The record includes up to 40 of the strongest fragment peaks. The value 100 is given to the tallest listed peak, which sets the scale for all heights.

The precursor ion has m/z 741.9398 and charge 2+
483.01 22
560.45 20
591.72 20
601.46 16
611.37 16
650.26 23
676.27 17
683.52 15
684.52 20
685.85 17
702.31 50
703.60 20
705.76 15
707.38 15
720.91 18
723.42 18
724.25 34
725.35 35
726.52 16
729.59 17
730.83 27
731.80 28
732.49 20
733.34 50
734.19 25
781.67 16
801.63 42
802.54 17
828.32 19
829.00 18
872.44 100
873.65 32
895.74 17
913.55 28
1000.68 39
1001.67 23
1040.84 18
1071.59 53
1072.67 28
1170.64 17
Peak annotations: 601.46 y5 | 702.31 y6 | 801.63 y7 | 872.44 y8 | 1000.68 y9 | 1071.59 y10 | 1170.64 y11 | 483.01 b5 | 611.37 b6 | 733.34 prec-18(2+) | 802.54 y7 M+1 | 1001.67 y9 M+1 | 1072.67 y10 M+1
Ranking:
  LAQVAKAVTQALNR: 99%
Precursor error: -1.9 ppm; Explained intensity: 45%; Species: Mus musculus; Precursor neutral mass: 1481.865 Da

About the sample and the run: The sample was taken from Mus musculus. Sample details: run type: fraction series; material: bone marrow-derived macrophage conditioned medium; medium: serum-free medium; time: 24 hours culture; extract: SDS-PAGE gel slices, in-gel trypsin digest. The digestion used trypsin. Recorded on LTQ Orbitrap. Fragments were measured at unit resolution, so match them within 0.5 m/z.